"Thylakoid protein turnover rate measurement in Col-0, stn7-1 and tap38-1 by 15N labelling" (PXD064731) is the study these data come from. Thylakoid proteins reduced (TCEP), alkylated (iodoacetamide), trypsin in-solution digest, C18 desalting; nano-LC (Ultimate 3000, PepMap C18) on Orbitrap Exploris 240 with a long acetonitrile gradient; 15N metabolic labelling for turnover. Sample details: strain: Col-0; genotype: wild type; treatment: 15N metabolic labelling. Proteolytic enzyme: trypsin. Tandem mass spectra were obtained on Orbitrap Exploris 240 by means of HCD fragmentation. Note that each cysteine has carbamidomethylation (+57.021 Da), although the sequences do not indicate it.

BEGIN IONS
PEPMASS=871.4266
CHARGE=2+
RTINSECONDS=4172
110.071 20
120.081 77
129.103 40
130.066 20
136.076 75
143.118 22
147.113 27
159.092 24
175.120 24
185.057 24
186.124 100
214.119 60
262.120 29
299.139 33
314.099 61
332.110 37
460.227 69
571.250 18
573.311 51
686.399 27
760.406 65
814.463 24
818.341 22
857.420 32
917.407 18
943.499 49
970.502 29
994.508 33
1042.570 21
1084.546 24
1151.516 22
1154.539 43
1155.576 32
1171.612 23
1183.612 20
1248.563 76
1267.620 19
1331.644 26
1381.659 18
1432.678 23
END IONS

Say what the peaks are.
immonium F at 120.081; y1-H2O at 129.103; y1 at 147.113; a2 at 186.124; b2 at 214.119; y7 at 760.406; y9 at 994.508; y10 at 1154.539; y11 at 1267.620; y12 at 1381.659

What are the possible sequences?
NVFNLCSFPNLTGMK (secure, 99%)
Probably co-isolated: DSEYPSFVFDDYMK/2 at m/z 871.87, with b3 at 332.110; y6 at 818.341; y7 at 917.407; y9 at 1151.516; y10 at 1248.563